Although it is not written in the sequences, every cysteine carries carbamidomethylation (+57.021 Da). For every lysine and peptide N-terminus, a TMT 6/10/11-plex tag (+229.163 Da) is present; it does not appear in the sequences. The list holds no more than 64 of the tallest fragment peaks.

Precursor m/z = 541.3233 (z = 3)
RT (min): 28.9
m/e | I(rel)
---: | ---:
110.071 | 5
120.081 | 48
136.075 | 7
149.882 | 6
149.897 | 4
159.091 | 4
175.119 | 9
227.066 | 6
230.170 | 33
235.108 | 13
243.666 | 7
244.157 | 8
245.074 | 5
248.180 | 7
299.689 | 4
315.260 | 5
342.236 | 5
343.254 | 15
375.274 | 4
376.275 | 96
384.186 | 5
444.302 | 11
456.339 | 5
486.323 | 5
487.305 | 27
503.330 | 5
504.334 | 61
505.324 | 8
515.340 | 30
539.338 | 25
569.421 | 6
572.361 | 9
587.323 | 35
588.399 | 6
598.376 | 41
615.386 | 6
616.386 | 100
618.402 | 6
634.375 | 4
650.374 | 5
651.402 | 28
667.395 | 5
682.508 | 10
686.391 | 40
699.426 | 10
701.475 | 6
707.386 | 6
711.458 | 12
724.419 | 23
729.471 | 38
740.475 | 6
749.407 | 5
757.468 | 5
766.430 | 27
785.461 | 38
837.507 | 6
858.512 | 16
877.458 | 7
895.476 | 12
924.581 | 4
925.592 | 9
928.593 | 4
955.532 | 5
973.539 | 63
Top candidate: LEDVVIGQYK
Confidence in the match: 0.99
Next best: none
Mods: only the fixed ones; Chemical formula: C69[13C]8H126N14[15N]2O21; Calculated mass: 1620.9493 Da; Precursor error: -0.7 ppm; Share of listed intensity explained: 33%; Cleavages seen: 8 of 9; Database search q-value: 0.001; Observed mass: 1620.948 Da
What each peak is:
136.075 immonium Y
230.170 whole tag
315.260 a(1)
343.254 b(1)
376.275 y(1)
444.302 a(2)
539.338 y(2)
587.323 b(3)
650.374 y(3)-NH3
667.395 y(3)
686.391 b(4)
707.386 y(4)-NH3
724.419 y(4)
757.468 a(5)
785.461 b(5)
837.507 y(5)

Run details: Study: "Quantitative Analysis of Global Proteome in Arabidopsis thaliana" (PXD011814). Sample: Arabidopsis thaliana. Recorded for this sample: material: seedling. Peptides were produced with trypsin as the protease. Mass spectrometer: Q Exactive. Fragmentation method: HCD.